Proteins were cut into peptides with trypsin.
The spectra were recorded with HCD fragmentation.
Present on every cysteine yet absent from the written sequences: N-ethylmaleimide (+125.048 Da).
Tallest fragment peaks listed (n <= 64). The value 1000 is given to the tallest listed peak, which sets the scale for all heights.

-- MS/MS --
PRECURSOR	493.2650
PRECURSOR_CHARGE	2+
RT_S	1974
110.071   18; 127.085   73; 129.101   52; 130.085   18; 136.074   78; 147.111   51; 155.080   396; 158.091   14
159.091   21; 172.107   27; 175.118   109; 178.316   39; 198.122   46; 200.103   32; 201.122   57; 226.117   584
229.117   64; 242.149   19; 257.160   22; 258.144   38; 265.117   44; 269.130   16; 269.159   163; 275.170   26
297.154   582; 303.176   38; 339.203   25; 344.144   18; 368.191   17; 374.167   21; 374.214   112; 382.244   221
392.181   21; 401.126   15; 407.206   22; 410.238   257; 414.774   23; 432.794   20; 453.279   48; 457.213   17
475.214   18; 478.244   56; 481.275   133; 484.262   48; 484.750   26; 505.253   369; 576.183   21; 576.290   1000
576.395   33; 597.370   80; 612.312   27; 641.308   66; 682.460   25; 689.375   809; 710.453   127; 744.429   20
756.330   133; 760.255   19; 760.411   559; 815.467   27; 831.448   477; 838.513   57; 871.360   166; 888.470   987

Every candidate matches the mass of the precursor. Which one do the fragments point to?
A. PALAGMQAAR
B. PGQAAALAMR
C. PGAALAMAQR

Answer: C (PGAALAMAQR). b and y ions matched in the spectrum: 4 for A, 4 for B and 15 for C.

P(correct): 99%
Annotated peaks: 576.290 -> y5+, 888.470 -> y9+, 689.375 -> y6+, 226.117 -> b3+, 297.154 -> b4+, 760.411 -> y7+, 831.448 -> y8+, 155.080 -> b2+, 505.253 -> y4+, 410.238 -> b5+, 382.244 -> a5+, 269.159 -> a4+, 481.275 -> b6+, 374.214 -> y3+, 175.118 -> y1+, 127.085 -> a2+, 484.262 -> precursor-H2O++, 453.279 -> a6+, 198.122 -> a3+, 303.176 -> y2+, 200.103 -> AQ internal, 172.107 -> AQ-CO internal, 612.312 -> b7+, 484.750 -> precursor-NH3++, 158.091 -> y1-NH3+